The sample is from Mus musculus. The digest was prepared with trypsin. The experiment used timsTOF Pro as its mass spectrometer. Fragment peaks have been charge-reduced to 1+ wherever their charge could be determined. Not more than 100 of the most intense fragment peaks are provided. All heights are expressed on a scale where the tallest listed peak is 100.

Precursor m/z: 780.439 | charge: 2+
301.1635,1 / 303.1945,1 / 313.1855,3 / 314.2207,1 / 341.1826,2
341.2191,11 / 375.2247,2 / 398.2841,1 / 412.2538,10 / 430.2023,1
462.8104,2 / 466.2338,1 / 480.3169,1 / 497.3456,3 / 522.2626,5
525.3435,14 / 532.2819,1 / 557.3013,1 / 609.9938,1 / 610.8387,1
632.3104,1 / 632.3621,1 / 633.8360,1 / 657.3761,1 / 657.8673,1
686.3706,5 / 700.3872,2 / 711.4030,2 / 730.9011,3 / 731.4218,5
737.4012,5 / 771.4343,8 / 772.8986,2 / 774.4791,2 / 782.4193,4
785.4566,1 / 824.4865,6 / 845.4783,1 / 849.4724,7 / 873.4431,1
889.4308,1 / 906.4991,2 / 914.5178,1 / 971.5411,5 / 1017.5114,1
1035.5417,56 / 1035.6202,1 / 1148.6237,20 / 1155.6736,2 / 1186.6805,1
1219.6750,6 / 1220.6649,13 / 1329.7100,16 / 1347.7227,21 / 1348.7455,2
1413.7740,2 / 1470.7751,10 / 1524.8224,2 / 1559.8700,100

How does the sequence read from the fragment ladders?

The precursor sits at m/z 780.439 with charge 2+, so the neutral mass is 1558.863 Da.

Series: y; read from: C-terminus; start: water plus a proton (19.018):
y 375.2247: +356.2069 = a gap of unknown composition
y 522.2626: +147.0379 = M(+15.99)
y 849.4724: +327.2098 = a gap of unknown composition
y 906.4991: +57.0267 = G
y 1035.5417: +129.0426 = E
y 1148.6237: +113.0820 = L/I
y 1219.6750: +71.0513 = A
y 1347.7227: +128.0477 = Q
What is left from the last y ion to MH+: 212.15 = a gap that fits L/I + V (order open)

From a start of one proton (1.007), the b ions read from the N-terminal end:
b 341.2191: +340.2118 = a gap of unknown composition
b 412.2538: +71.0347 = A
b 525.3435: +113.0897 = L/I
b 711.4030: +186.0595 = a gap that fits W, or A + D, or E + G (order open)
b 824.4865: +113.0835 = L/I
b 1413.7740: +589.2875 = a gap of unknown composition
The last b ion falls 128.09 short of MH+ minus water, which corresponds to K

Joining the ladders at b 824.4865 and y 522.2626: 214.13 = a gap that fits L/I + T (order open)
Joining the ladders at b 1413.7740 and y 375.2247: 228.12 = a gap that fits D + L/I, or E + V (order open)

Result: [212.15 Da]QALEGL[214.13 Da]M(ox)[228.12 Da]K, incomplete where a mass is shown. L is written for L/I.

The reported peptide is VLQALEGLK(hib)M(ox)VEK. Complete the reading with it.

Gap 212.15 -> VL (212.152)
Gap 214.13 -> K(hib) (214.132)
Gap 228.12 -> VE (228.111)
Peptide mass: 1558.864 Da (calculated).

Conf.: high
Identified fragments: p at 1559.8700 | y8 at 1035.5417 | y11 at 1347.7227 | y9 at 1148.6237 | y11-H2O at 1329.7100 | b5 at 525.3435 | b3 at 341.2191 | b4 at 412.2538 | p-H2O(2+) at 771.4343 | y6 at 849.4724 | b8 at 824.4865 | y10 at 1219.6750 | y4 at 522.2626 | y8-CH4SO at 971.5411 | a5 at 497.3456 | internal LQA at 313.1855 | y12(2+) at 730.9011 | b7 at 711.4030 | y3 at 375.2247 | y7 at 906.4991 | b12 at 1413.7740 | y8-H2O at 1017.5114 | internal GLK(hib)M(ox) at 532.2819